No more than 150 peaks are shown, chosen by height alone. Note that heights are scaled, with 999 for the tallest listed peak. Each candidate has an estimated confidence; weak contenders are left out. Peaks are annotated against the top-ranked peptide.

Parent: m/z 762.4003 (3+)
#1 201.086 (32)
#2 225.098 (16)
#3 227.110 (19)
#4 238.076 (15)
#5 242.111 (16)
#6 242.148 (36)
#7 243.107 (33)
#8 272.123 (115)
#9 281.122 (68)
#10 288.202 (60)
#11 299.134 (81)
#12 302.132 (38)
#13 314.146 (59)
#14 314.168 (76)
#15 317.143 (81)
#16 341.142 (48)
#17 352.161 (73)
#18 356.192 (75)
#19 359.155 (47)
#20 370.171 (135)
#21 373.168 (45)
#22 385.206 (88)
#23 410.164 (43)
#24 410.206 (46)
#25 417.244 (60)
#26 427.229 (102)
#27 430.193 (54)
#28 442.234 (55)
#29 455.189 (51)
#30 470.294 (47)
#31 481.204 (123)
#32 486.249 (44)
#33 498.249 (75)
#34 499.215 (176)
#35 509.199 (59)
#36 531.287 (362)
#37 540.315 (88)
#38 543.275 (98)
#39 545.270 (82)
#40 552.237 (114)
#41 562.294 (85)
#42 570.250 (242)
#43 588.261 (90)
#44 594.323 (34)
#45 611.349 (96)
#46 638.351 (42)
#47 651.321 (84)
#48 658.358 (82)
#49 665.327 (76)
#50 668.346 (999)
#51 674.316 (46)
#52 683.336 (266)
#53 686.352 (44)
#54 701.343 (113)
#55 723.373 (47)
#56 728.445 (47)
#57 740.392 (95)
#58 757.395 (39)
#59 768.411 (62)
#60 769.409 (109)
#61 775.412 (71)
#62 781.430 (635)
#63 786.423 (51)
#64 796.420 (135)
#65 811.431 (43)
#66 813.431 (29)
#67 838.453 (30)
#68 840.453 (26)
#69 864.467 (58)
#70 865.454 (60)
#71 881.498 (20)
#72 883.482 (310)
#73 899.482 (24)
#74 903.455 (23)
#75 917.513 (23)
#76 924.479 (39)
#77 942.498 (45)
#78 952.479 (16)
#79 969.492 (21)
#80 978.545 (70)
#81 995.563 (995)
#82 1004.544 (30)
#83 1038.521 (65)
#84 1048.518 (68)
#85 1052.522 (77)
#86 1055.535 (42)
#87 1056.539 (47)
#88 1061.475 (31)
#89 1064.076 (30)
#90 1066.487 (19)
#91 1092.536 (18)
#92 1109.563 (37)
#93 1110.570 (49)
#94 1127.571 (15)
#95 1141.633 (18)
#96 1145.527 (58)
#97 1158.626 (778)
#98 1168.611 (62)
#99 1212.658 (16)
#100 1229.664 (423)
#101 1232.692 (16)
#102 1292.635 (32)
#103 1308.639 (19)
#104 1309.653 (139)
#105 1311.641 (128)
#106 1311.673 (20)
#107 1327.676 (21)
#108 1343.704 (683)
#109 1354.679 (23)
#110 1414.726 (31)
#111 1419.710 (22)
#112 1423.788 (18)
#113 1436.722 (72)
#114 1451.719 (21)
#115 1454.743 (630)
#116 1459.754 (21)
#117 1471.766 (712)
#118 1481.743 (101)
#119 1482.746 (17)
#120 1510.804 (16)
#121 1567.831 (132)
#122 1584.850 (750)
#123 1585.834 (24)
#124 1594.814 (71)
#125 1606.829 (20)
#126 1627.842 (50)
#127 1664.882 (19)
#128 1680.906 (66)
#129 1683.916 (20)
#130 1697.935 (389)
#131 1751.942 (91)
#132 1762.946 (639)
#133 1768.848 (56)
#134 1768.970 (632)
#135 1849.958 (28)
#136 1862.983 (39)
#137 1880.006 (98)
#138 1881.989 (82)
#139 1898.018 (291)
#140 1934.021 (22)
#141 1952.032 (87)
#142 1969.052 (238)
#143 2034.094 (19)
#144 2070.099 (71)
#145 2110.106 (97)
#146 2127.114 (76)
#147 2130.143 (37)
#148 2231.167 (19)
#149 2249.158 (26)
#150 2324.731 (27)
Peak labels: 201.086 is int. AE, 242.148 is int. LQ, 243.107 is int. QN, 272.123 is int. AEA, 288.202 is y2, 299.134 is b4-18, 302.132 is int. TAE, 314.146 is int. QNA, 314.168 is int. EAL, 317.143 is b4, 356.192 is int. LQN, 359.155 is int. GTAE, 370.171 is b5-18, 385.206 is int. AEAL, 417.244 is y3, 427.229 is int. LQNA, 499.215 is b6-18, 531.287 is y4, 570.250 is b7-18, 588.261 is b7, 651.321 is y5-17, 668.346 is y5, 683.336 is b8-18, 701.343 is b8, 781.430 is y6, 796.420 is b9-18, 864.467 is y7-18, 865.454 is y7-17, 924.479 is b10-18, 942.498 is b10, 978.545 is y8-17, 995.563 is y8, 1038.521 is b11-18, 1056.539 is b11, 1109.563 is b12-18, 1110.570 is b12-18 iso1, 1127.571 is b12, 1158.626 is y9, 1229.664 is y10, 1343.704 is y11, 1454.743 is y12-17, 1471.766 is y12, 1567.831 is y13-17, 1584.850 is y13, 1680.906 is y14-17, 1697.935 is y14, 1751.942 is y15-17, 1768.970 is y15, 1880.006 is y16-18, 1898.018 is y16, 1952.032 is y17-17, 1969.052 is y17, 2070.099 is y18, 2110.106 is y19-17, 2127.114 is y19
Ranking:
  GTGTAEALLQNAYLTIHNELR [very high, 99%]
Modifications: none
Formula: C99H161N29O33
Monoisotopic mass: 2284.1812 Da
Error: -0.9 ppm
Intensity explained: 69%
Bond coverage: 17 of 20
Protein match: A-kinase anchor protein 3 (Akap3, O88987)
Protein positions: 733-753
Precursor neutral mass: 2284.179 Da
Order not fixed by the main ion series: G1-T2, L14-T15, L20-R21

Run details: Source organism: Mus musculus. Digest: trypsin. Note that the instrument was timsTOF Pro. Note that fragments of known charge are reported as if singly charged.